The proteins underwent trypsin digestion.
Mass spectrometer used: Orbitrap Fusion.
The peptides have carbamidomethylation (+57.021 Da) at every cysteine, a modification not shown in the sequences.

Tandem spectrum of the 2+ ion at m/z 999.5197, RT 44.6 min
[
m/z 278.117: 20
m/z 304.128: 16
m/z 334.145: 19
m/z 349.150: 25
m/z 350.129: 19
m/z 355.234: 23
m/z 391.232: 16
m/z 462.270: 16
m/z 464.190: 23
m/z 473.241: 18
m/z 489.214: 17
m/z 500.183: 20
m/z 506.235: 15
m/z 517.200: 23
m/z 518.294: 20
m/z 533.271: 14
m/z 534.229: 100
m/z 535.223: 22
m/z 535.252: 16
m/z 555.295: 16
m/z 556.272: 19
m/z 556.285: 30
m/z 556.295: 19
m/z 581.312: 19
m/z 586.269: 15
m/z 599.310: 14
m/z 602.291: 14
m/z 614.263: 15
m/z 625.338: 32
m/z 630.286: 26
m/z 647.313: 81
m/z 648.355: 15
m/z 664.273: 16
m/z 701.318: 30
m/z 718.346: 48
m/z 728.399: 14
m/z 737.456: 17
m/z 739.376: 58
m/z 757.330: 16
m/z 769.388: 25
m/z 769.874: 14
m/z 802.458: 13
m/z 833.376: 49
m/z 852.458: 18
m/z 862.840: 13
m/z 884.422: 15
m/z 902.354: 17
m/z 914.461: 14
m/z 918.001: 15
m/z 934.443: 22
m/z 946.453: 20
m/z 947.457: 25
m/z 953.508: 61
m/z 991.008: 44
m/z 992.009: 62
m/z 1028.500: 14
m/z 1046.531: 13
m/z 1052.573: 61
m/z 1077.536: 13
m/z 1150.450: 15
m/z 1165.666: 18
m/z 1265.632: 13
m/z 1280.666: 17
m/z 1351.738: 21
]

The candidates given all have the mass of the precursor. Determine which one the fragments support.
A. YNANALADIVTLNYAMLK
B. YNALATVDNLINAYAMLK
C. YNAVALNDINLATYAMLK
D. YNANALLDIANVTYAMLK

The answer is A, YNANALADIVTLNYAMLK. Ion matches (b and y): 18 for A, 8 for B, 6 for C and 9 for D.

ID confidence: near certain
Identified fragments:
  534.229 b5
  647.313 b6
  953.508 y8
  1052.573 y9
  739.376 y6
  833.376 b8
  718.346 b7
  991.008 prec-NH3++
  625.338 y5
  701.318 b7-NH3
  630.286 b6-NH3
  349.150 b3
  517.200 b5-NH3
  1351.738 y12
  278.117 b2
  946.453 b9
  852.458 y7
  1165.666 y10
  1280.666 y11
  391.232 y3
  462.270 y4
  506.235 a5
  918.001 y17++
  1028.500 b10-NH3